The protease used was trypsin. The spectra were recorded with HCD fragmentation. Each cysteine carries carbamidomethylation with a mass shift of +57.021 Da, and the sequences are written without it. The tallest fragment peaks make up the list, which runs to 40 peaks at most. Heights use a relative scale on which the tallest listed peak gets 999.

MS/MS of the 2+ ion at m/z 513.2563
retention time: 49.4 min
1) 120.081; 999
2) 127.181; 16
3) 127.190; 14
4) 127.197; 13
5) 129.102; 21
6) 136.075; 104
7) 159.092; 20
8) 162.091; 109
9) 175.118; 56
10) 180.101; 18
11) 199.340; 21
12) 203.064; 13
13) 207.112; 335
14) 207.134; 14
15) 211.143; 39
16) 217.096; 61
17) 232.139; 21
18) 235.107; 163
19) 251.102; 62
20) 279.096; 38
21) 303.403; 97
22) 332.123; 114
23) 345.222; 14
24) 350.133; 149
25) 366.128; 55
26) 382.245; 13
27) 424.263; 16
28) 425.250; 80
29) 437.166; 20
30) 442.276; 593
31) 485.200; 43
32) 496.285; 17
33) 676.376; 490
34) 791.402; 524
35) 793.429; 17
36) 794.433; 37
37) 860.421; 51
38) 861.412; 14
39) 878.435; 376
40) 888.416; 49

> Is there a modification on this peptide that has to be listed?
No, nothing to report.

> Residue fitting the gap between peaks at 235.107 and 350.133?
For a gap of 115.026, the match is aspartate (D), with residue mass 115.027.

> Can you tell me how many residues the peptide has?
A total of 9 residues.

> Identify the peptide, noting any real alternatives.
1. FSDYAPLGR 99%

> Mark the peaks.
mz,ion
175.118,y1
232.139,y2
345.222,y3
442.276,y4
676.376,y6
791.402,y7
878.435,y8
235.107,b2
350.133,b3
424.263,y4-H2O
425.250,y4-NH3
496.285,y5-NH3
860.421,y8-H2O
861.412,y8-NH3
217.096,b2-H2O
332.123,b3-H2O
207.112,a2
203.064,int SD
211.143,int PL
251.102,int DY-CO
279.096,int DY
366.128,int SDY
437.166,int SDYA
120.081,F immonium
136.075,Y immonium

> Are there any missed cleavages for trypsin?
None were missed.